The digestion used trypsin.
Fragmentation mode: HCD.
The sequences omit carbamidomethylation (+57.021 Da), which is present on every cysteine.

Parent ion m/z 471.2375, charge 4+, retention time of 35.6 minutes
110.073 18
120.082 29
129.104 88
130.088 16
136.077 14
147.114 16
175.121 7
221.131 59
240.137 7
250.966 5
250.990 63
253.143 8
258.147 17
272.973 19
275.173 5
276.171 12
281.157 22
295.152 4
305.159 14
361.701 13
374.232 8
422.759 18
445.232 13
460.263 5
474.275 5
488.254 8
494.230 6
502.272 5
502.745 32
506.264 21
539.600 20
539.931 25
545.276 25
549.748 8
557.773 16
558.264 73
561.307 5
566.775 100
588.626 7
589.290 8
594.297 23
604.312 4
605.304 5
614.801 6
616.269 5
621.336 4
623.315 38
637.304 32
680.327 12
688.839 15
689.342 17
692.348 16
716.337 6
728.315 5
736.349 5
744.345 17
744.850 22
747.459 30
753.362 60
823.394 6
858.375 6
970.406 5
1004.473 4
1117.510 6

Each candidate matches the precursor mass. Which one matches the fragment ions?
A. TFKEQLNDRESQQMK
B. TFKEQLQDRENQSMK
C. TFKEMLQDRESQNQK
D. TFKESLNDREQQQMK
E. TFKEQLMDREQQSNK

Option C: TFKEMLQDRESQNQK. b and y ions that find a matching peak: 6 for A, 6 for B, 14 for C, 6 for D and 10 for E.

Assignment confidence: almost certain, 99%
What each peak is:
* 120.082 = imm F
* 129.104 = y(1)-H2O
* 130.088 = y(1)-NH3
* 147.114 = y(1)
* 221.131 = a(2)
* 258.147 = y(2)-NH3
* 275.173 = y(2)
* 276.171 = int FK
* 445.232 = y(7)++
* 488.254 = b(4)-H2O
* 494.230 = y(8)-NH3++
* 502.272 = int KEML
* 502.745 = y(8)++
* 506.264 = b(4)
* 545.276 = y(13)+++
* 557.773 = y(9)-H2O++
* 558.264 = y(9)-NH3++
* 566.775 = y(9)++
* 594.297 = y(14)+++
* 604.312 = y(5)
* 614.801 = y(10)-NH3++
* 623.315 = y(10)++
* 637.304 = b(5)
* 680.327 = y(11)-NH3++
* 688.839 = y(11)++
* 689.342 = y(11)++ iso1
* 716.337 = y(6)-NH3
* 744.345 = y(12)-H2O++
* 744.850 = y(12)-NH3++
* 753.362 = y(12)++
* 1004.473 = y(8)